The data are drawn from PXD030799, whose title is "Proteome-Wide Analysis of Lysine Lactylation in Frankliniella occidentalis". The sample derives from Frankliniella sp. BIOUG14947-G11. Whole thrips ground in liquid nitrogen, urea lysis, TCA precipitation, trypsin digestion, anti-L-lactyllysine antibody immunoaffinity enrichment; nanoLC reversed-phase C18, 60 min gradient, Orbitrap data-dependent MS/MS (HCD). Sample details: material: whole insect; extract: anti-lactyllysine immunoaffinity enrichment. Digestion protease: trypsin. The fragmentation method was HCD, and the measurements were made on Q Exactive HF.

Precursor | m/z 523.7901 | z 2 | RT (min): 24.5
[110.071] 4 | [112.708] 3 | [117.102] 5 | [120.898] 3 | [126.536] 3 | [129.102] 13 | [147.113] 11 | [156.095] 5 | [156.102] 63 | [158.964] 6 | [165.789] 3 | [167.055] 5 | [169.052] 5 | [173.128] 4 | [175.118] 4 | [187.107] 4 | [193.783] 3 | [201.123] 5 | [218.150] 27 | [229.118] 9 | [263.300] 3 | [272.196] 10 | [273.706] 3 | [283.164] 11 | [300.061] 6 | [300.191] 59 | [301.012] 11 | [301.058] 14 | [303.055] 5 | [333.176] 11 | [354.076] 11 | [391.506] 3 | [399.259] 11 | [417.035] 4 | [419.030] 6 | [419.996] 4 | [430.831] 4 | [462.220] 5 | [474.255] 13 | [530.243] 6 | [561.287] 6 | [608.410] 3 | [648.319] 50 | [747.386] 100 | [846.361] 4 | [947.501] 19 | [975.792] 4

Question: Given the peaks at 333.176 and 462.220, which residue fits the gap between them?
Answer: Gap of 129.044 observed, consistent with residue mass 129.043 for glutamate (E).

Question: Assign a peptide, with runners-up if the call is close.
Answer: VK[Lactyl]VSVEDAK, probability 0.90

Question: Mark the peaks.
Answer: 147.11 [y1] | 218.15 [y2] | 333.18 [y3] | 462.22 [y4] | 561.29 [y5] | 648.32 [y6] | 747.39 [y7] | 947.50 [y8] | 474.26 [y8 2+] | 300.19 [b2] | 399.26 [b3] | 129.10 [y1-H2O] | 201.12 [y2-NH3] | 283.16 [b2-NH3] | 272.20 [a2] | 187.11 [internal VS] | 229.12 [internal VE]

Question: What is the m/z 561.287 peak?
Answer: That's y5 at m/z 561.287, in other words the last 5 residues (VEDAK), charge 1+.